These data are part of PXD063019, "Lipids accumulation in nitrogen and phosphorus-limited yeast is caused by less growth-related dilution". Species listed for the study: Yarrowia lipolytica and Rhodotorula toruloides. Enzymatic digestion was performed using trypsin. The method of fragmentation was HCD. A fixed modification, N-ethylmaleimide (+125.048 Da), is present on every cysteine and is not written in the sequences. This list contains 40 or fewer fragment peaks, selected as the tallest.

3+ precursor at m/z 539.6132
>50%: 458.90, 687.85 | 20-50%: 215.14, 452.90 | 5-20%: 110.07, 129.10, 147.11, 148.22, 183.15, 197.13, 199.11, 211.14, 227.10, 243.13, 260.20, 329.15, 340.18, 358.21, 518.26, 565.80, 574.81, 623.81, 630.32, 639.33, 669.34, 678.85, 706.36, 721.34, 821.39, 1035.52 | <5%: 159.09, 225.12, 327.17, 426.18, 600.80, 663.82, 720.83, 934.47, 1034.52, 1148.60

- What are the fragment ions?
  147.11 = y1 +K, 706.36 = y6, 821.39 = y7 +D, 934.47 = y8 +L, 1035.52 = y9 +T, 518.26 = y9++, 1148.60 = y10 +I, 574.81 = y10++, 639.33 = y11++ +E, 687.85 = y12++ +P, 458.90 = y12+++, 243.13 = b2 +EI, 340.18 = b3 +P, 129.10 = y1-H2O, 565.80 = y10-H2O++, 630.32 = y11-H2O++, 678.85 = y12-H2O++, 225.12 = b2-H2O, 215.14 = a2, 183.15 = IP-CO internal, 199.11 = PE-CO internal, 211.14 = IP internal, 227.10 = PE internal, 669.34 = PEITLD internal, 110.07 = immonium H

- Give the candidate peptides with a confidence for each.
  EIPEITLDHLDGHK
Chance of being right: 0.99
Runners-up: -